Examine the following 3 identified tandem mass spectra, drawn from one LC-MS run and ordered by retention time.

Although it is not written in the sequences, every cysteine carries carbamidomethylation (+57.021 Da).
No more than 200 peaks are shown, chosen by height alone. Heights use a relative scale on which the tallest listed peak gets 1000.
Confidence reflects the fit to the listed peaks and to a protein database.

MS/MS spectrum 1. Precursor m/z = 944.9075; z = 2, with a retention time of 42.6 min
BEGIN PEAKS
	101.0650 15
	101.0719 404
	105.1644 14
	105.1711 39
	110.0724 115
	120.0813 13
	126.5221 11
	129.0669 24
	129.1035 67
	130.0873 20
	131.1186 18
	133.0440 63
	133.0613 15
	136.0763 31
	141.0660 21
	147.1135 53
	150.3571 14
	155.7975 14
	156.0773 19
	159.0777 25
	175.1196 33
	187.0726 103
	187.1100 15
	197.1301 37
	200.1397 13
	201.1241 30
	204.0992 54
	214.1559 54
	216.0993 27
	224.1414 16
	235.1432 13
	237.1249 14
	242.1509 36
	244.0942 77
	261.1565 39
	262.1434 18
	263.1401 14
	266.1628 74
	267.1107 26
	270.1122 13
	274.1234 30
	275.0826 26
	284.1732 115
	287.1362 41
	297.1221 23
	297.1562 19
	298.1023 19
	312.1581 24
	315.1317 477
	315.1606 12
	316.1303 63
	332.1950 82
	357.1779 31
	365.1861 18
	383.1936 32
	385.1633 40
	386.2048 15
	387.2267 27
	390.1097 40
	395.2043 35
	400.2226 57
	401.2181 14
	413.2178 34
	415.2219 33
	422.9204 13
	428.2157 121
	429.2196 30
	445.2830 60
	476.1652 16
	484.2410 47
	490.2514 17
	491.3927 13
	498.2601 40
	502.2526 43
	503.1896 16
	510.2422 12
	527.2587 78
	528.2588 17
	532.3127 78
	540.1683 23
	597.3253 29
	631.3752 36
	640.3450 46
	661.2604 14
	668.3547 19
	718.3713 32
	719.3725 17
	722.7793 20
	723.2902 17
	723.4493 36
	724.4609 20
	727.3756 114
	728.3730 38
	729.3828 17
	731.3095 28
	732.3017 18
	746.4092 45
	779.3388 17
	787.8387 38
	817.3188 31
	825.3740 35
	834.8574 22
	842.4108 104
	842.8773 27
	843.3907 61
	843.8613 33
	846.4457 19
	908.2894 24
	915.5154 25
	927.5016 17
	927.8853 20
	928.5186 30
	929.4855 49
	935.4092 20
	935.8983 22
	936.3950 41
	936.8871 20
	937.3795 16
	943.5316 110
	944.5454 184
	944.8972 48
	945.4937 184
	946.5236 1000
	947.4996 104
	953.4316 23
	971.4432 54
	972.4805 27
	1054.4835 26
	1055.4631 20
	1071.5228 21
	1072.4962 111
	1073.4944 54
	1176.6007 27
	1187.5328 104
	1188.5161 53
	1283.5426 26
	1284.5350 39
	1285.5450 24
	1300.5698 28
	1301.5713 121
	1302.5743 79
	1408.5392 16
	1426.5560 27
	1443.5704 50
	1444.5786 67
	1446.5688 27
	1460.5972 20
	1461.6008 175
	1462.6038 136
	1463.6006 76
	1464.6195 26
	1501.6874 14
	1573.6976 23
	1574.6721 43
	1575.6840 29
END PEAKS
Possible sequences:
  ADQLCNDTEN[Deamidated]SLNEHK (confidence 0.99)
Modifications: deamidation on N10; Theoretical neutral mass: 1887.7905 Da; Matched intensity: 52%; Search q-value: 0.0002
Explained peaks: 147.1135: y1 +K, 284.1732: y2 +H, 413.2178: y3 +E, 527.2587: y4 +N, 640.3450: y5 +L, 727.3756: y6 +S, 842.4108: y7 +N[Deamidated], 971.4432: y8 +E, 1072.4962: y9 +T, 1187.5328: y10 +D, 1301.5713: y11 +N, 1461.6008: y12 +C, 731.3095: y12^2, 1574.6721: y13 +L, 787.8387: y13^2, 187.0726: b2 +AD, 315.1317: b3 +Q, 428.2157: b4 +L, 817.3188: b7 +CND, 129.1035: y1-18, 130.0873: y1-17, 266.1628: y2-18, 395.2043: y3-18, 825.3740: y7-17, 953.4316: y8-18, 1054.4835: y9-18, 1055.4631: y9-17, 1283.5426: y11-18, 1284.5350: y11-17, 1443.5704: y12-18, 1444.5786: y12-17, 722.7793: y12-17^2, 779.3388: y13-17^2, 842.8773: y14-18^2, 297.1221: b3-18, 298.1023: b3-17, 159.0777: a2, 287.1362: a3, 400.2226: a4, 935.8983: precursor-18^2, 936.3950: precursor-17^2, 201.1241: int SL, 214.1559: int QL-28, 216.0993: int DQ-28, 242.1509: int QL, 244.0942: int DQ, 267.1107: int EH, 274.1234: int LC, 275.0826: int CN, 357.1779: int DQL, 390.1097: int CND, 101.0719: imm Q, 110.0724: imm H, 133.0440: imm C(cam), 429.2196: b4+i, 528.2588: y4+i, 728.3730: y6+i, 729.3828: y6+2i, 1073.4944: y9+i, 1285.5450: y11-17+i, 1302.5743: y11+i, 1462.6038: y12+i, 1463.6006: y12+2i, 1575.6840: y13+i

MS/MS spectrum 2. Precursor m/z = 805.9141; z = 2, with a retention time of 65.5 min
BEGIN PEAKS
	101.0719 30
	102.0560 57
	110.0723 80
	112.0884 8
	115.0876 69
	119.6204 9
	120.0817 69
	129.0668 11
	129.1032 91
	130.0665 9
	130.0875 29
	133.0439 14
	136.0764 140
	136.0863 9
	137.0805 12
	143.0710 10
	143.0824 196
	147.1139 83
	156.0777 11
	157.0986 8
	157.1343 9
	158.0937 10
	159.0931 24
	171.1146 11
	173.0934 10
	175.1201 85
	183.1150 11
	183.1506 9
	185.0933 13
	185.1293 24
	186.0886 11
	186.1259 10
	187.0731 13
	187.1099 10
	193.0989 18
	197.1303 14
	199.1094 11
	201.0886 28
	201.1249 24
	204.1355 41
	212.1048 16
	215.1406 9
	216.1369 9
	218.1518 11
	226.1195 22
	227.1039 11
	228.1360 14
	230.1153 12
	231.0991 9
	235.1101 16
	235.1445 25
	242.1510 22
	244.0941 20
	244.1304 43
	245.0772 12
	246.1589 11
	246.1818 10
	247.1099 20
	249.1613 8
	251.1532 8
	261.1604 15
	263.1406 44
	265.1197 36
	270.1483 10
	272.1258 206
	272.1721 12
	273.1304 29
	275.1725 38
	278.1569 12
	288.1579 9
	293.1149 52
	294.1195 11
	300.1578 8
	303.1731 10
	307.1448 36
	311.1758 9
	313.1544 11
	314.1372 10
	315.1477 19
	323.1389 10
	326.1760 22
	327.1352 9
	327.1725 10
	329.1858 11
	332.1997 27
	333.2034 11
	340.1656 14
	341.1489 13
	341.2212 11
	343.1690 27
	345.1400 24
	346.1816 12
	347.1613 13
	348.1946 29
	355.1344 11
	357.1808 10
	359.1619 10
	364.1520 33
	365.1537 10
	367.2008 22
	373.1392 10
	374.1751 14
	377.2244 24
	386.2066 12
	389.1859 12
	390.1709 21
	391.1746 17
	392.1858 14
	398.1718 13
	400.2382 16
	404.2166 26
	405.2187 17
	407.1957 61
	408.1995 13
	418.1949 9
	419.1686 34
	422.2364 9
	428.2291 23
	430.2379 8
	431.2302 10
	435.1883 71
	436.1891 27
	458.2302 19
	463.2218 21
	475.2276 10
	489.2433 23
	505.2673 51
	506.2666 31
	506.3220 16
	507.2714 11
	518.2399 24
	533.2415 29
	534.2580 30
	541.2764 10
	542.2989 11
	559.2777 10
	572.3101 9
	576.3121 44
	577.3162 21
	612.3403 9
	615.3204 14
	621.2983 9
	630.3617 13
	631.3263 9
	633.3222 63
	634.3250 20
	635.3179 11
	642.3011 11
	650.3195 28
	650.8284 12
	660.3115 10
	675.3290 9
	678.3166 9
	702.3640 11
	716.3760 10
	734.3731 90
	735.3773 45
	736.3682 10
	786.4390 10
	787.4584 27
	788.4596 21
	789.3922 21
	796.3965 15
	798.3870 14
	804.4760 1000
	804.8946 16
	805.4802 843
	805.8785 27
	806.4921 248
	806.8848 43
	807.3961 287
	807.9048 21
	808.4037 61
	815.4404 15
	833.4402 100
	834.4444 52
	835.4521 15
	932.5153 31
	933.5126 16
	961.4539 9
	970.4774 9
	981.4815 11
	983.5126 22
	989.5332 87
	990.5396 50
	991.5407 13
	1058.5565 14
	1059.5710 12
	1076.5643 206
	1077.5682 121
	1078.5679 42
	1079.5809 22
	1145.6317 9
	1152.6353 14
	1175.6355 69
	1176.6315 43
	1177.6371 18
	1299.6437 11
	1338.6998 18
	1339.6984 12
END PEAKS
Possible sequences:
  AAEYVSGVVTGATEGAK as its M+1 isotope (confidence 0.99)
Modifications: none; Theoretical neutral mass: 1608.7995 Da; Matched intensity: 40%; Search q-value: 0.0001
Explained peaks: 147.1139: y1 +K, 218.1518: y2 +A, 275.1725: y3 +G, 404.2166: y4 +E, 505.2673: y5 +T, 633.3222: y7 +GA, 734.3731: y8 +T, 833.4402: y9 +V, 932.5153: y10 +V, 989.5332: y11 +G, 1076.5643: y12 +S, 1175.6355: y13 +V, 1338.6998: y14 +Y, 143.0824: b2 +AA, 272.1258: b3 +E, 435.1883: b4 +Y, 534.2580: b5 +V, 621.2983: b6 +S, 678.3166: b7 +G, 129.1032: y1-18, 130.0875: y1-17, 201.1249: y2-17, 386.2066: y4-18, 559.2777: y6-17, 1058.5565: y12-18, 115.0876: a2, 244.1304: a3, 407.1957: a4, 506.2666: a5, 650.3195: a7, 101.0719: int GA-28, 129.0668: int GA, 157.0986: int GV, 173.0934: int AT, 187.0731: int EG, 187.1099: int VS, 201.0886: int AE, 212.1048: int TGA-18, 230.1153: int TGA, 231.0991: int TE, 235.1445: int YV-28, 263.1406: int YV, 265.1197: int EY-28, 293.1149: int EY, 329.1858: int VTGA, 364.1520: int AEY, 374.1751: int EYV-18, 392.1858: int EYV, 463.2218: int AEYV, 102.0560: imm E, 136.0764: imm Y, 137.0805: imm Y+i, 273.1304: b3+i, 294.1195: int EY+i, 365.1537: int AEY+i, 408.1995: a4+i, 436.1891: b4+i, 507.2714: a5+i, 634.3250: y7+i, 735.3773: y8+i, 834.4444: y9+i, 835.4521: y9+2i, 933.5126: y10+i, 990.5396: y11+i, 991.5407: y11+2i, 1077.5682: y12+i, 1078.5679: y12+2i, 1176.6315: y13+i, 1177.6371: y13+2i, 1339.6984: y14+i

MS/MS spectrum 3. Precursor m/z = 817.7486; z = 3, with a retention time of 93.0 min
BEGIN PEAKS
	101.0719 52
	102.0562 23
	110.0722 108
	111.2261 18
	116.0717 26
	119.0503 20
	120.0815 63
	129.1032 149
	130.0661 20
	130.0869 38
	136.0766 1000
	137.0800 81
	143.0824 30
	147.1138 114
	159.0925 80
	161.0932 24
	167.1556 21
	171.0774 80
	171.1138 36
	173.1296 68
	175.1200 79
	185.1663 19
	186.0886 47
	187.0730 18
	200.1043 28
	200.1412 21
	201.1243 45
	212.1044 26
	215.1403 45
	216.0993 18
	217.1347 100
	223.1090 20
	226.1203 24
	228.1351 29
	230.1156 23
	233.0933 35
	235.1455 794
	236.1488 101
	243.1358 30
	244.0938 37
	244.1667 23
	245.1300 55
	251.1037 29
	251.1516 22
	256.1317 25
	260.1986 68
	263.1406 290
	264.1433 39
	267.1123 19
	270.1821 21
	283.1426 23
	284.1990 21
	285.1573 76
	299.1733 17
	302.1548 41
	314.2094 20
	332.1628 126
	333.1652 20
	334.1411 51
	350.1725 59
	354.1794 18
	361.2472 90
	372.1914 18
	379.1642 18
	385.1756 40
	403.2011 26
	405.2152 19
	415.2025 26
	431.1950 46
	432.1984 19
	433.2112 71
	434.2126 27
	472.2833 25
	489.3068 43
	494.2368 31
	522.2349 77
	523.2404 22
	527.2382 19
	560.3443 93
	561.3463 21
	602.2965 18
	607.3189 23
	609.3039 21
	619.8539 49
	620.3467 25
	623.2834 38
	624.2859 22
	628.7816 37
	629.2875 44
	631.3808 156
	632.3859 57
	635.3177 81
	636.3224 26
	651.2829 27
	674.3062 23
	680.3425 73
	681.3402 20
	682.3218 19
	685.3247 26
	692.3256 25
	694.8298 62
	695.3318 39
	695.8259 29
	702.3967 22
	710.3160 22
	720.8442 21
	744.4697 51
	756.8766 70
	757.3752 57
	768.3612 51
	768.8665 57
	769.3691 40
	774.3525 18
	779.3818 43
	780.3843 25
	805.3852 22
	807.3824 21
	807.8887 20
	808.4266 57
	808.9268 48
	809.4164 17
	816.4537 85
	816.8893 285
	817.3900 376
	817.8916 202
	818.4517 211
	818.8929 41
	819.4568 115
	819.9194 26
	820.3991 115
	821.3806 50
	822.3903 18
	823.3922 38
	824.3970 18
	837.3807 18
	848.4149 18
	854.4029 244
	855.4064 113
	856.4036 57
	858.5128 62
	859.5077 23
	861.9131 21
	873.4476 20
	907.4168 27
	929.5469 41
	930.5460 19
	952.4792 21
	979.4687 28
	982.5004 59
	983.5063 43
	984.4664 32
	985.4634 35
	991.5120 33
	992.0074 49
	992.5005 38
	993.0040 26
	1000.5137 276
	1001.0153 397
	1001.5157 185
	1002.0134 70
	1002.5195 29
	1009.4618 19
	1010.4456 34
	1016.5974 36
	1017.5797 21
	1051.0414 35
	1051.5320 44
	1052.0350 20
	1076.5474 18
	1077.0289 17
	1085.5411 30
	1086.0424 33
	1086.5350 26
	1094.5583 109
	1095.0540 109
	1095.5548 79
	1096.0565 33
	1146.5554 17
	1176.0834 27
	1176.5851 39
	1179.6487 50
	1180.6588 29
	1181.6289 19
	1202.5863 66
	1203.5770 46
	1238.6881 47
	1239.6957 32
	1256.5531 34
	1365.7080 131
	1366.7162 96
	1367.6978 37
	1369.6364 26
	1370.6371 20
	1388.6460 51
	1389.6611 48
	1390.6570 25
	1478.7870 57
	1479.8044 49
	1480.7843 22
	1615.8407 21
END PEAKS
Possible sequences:
  VYSTPGTEHLGEYSANIAAQTLK as its M+1 isotope (confidence 0.99)
Modifications: none; Theoretical neutral mass: 2449.2125 Da; Matched intensity: 55%; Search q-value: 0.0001
Explained peaks: 147.1138: y1 +K, 260.1986: y2 +L, 361.2472: y3 +T, 489.3068: y4 +Q, 560.3443: y5 +A, 631.3808: y6 +A, 744.4697: y7 +I, 858.5128: y8 +N, 929.5469: y9 +A, 1179.6487: y11 +YS, 1365.7080: y13 +GE, 1478.7870: y14 +L, 1615.8407: y15 +H, 808.4266: y15^2, 1000.5137: y19^2, 1051.0414: y20^2 +T, 1094.5583: y21^2 +S, 1176.0834: y22^2 +Y, 263.1406: b2 +VY, 350.1725: b3 +S, 1085.5411: b10, 129.1032: y1-18, 130.0869: y1-17, 472.2833: y4-17, 991.5120: y19-18^2, 992.0074: y19-17^2, 245.1300: b2-18, 332.1628: b3-18, 433.2112: b4-18, 235.1455: a2, 143.0824: int AA, 171.1138: int LG, 186.0886: int AN, 187.0730: int GE, 200.1043: int AQ, 200.1412: int NI-28, 212.1044: int QT-18, 215.1403: int TL, 223.1090: int YS-28, 228.1351: int NI, 230.1156: int QT, 233.0933: int YS-18, 251.1037: int YS, 251.1516: int HL, 256.1317: int TPG, 267.1123: int EH, 299.1733: int ANI, 372.1914: int AAQT, 385.1756: int PGTE, 522.2349: int PGTEH, 635.3177: int PGTEHL, 101.0719: imm Q, 102.0562: imm E, 110.0722: imm H, 136.0766: imm Y, 137.0800: imm Y+i, 236.1488: a2+i, 264.1433: b2+i, 333.1652: b3-18+i, 434.2126: b4-18+i, 523.2404: int PGTEH+i, 561.3463: y5+i, 632.3859: y6+i, 636.3224: int PGTEHL+i, 808.9268: y15^2+i, 930.5460: y9+i, 992.5005: y19-17^2+i, 993.0040: y19-17^2+2i, 1001.0153: y19^2+i, 1001.5157: y19^2+2i, 1002.0134: y19^2+3i, 1086.5350: b10+i, 1095.0540: y21^2+i, 1095.5548: y21^2+2i, 1096.0565: y21^2+3i, 1176.5851: y22^2+i, 1180.6588: y11+i, 1366.7162: y13+i

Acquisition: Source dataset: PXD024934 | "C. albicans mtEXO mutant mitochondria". Sample organism: Candida albicans. Isolated mitochondria; filter-aided sample preparation with trypsin digestion on 30 kDa spin filters; LC-MS/MS on an LTQ Orbitrap Elite. Conditions of this sample: material: isolated mitochondria; extract: FASP trypsin digest. Protein digestion was performed with trypsin. MS/MS on LTQ Orbitrap Elite, fragmentation by HCD.